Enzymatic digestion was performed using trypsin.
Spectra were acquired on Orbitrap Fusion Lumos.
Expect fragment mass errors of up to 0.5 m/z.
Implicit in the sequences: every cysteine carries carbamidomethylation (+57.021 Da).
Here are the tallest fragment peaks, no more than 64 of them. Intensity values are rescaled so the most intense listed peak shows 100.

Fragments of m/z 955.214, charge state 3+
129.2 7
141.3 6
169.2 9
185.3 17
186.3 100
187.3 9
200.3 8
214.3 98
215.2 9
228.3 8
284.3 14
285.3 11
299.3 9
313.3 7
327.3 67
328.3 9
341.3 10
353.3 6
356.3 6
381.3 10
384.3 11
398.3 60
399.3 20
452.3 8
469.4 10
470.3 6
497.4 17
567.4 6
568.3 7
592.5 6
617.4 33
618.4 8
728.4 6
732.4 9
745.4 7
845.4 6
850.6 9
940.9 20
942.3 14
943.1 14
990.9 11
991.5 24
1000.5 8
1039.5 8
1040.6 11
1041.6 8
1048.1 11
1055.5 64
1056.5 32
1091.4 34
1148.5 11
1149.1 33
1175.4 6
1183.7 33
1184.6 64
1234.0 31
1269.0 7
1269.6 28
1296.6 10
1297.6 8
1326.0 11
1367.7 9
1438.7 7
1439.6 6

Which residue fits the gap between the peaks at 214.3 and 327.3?
Gap 113.0: leucine or isoleucine (L/I), residue mass 113.1.

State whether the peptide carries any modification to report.
None.

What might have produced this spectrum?
NVIAVADSLTSQLLAALKPLIDQGGLSR
Posterior probability: 99%
Other possibilities: nothing close

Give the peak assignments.
617.4 [y6], 732.4 [y7], 845.4 [y8], 1055.5 [y10], 1183.7 [y11], 940.9 [y18²⁺], 991.5 [y19²⁺], 1091.4 [y21²⁺], 1149.1 [y22²⁺], 1184.6 [y23²⁺], 1234.0 [y24²⁺], 1269.6 [y25²⁺], 1326.0 [y26²⁺], 214.3 [b2], 327.3 [b3], 398.3 [b4], 497.4 [b5], 568.3 [b6], 1175.4 [y23-H2O²⁺], 381.3 [b4-NH3], 186.3 [a2], 299.3 [a3], 469.4 [a5], 399.3 [b4+i], 618.4 [y6+i], 1056.5 [y10+i]